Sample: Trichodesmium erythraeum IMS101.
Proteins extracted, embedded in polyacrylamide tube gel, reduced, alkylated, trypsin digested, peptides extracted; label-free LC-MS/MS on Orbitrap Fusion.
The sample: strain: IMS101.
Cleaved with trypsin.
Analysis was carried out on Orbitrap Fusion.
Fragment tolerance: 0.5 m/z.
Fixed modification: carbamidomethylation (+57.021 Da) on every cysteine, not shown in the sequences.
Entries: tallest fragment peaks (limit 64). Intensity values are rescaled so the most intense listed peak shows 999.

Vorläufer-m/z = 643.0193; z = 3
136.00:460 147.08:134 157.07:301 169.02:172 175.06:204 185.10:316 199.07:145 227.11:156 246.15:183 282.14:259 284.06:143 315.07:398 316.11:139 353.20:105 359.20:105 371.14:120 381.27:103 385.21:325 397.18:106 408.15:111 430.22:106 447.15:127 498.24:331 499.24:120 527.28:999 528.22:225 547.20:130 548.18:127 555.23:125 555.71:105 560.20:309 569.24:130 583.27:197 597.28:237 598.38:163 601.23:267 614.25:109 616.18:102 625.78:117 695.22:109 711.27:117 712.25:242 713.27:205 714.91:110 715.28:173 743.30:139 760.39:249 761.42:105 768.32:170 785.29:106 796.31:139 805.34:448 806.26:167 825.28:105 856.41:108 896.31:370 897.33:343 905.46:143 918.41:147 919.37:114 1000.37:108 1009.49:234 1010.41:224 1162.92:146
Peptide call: ALGGHFQGQLIYDPAIVK (confident, 99%)
Calculated mass: 1926.0363 Da
Precursor mass error: -0.1 ppm
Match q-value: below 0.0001
Protein: D-fructose 1,6-bisphosphatase class 2/sedoheptulose 1,7-bisphosphatase (Tery_0948, Q117I5)
Precursor neutral mass: 1926.036 Da
Ions assigned:
y5: 527.28
imm. Y: 136.00
y7: 805.34
b9: 896.31
b2: 185.10
a2: 157.07
b10: 1009.49
y5 isotope: 528.22
b6: 583.27
y2: 246.15
b8: 768.32
y7 isotope: 806.26
y8: 918.41
y1: 147.08
a6: 555.23
b7: 711.27
y4: 430.22
y3: 359.20